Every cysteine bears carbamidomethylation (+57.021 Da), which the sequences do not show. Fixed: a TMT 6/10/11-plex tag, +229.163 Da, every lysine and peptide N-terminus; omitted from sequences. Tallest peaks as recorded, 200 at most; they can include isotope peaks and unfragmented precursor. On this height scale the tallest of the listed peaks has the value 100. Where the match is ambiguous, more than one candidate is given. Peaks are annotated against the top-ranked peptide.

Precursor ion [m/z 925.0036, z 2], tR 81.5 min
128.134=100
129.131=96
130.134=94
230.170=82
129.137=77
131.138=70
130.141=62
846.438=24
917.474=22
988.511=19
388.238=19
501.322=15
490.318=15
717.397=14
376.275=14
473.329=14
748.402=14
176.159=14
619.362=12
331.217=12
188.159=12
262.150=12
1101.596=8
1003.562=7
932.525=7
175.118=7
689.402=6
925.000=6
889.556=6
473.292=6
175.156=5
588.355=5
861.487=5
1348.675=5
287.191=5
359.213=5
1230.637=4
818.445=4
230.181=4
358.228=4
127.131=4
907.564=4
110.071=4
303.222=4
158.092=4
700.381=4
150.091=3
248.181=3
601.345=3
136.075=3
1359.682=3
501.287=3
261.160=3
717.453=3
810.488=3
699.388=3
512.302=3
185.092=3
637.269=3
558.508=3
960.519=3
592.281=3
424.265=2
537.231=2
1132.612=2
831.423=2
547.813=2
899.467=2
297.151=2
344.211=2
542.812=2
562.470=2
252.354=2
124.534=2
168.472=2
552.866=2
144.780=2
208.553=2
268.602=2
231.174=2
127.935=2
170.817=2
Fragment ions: 376.275 y_1 +K, 490.318 y_2 +N, 619.362 y_3 +E, 748.402 y_4 +E, 861.487 y_5 +I, 932.525 y_6 +A, 1003.562 y_7 +A, 1132.612 y_8 +E, 1348.675 y_10 +SE, 331.217 b_1 +T, 388.238 b_2 +G, 501.322 b_3 +I, 588.355 b_4 +S, 717.397 b_5 +E, 846.438 b_6 +E, 917.474 b_7 +A, 988.511 b_8 +A, 1101.596 b_9 +I, 1230.637 b_10 +E, 1359.682 b_11 +E, 473.292 y_2-NH3, 601.345 y_3-H2O, 699.388 b_5-H2O, 899.467 b_7-H2O, 303.222 a_1, 473.329 a_3, 689.402 a_5, 818.445 a_6, 960.519 a_8, 925.000 precursor 2+, 230.170 tag ion, 127.131 reporter, 128.134 reporter, 129.131 reporter, 129.137 reporter, 130.134 reporter, 130.141 reporter, 131.138 reporter, 231.174 tag ion isotope
Peptide candidates:
1. TGISEEAAIEENK | high, 99%
Modified residues: only the fixed ones
Explained intensity: 85%
Bonds covered: 12 of 12
Source protein: Telomere-associated protein RIF1 (RIF1, Q5UIP0)
Taxon: Homo sapiens
Order not fixed by the main ion series: none

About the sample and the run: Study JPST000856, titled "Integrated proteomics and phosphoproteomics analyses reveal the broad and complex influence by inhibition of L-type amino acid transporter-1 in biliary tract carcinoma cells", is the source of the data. Organism(s): Homo sapiens. Protease: trypsin. What were the spectra measured on? Q Exactive.